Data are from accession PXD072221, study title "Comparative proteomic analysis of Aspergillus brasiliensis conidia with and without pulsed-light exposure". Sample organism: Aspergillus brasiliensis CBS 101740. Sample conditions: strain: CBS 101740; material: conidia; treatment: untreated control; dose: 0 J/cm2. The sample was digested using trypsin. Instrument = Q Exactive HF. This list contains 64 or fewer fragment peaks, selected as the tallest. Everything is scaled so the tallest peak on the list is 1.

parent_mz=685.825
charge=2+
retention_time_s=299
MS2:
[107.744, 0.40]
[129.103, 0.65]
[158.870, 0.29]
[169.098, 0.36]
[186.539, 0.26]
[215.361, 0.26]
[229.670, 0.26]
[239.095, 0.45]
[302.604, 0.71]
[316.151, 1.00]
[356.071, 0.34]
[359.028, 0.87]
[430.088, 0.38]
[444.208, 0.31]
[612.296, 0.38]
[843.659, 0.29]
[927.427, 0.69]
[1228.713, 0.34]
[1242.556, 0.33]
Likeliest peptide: KDEAPAEGEKPAE - 90%
Mods: none; Chemical formula: C57H91N15O24; Theoretical neutral mass: 1369.6361 Da; Intensity explained: 32%; Protein match: 14-3-3 domain-containing protein (ASPBRDRAFT_123840, A0A1L9UM95); Neutral mass: 1369.635 Da; Order not shown by the fragments: D2-A4, P5-A6, E7-K10, P11-E13
Peak annotations:
| m/z | ion |
|---|---|
| 316.151 | y3 |
| 927.427 | y9 |
| 612.296 | b6 |
| 1242.556 | y12 |
| 444.208 | b4 |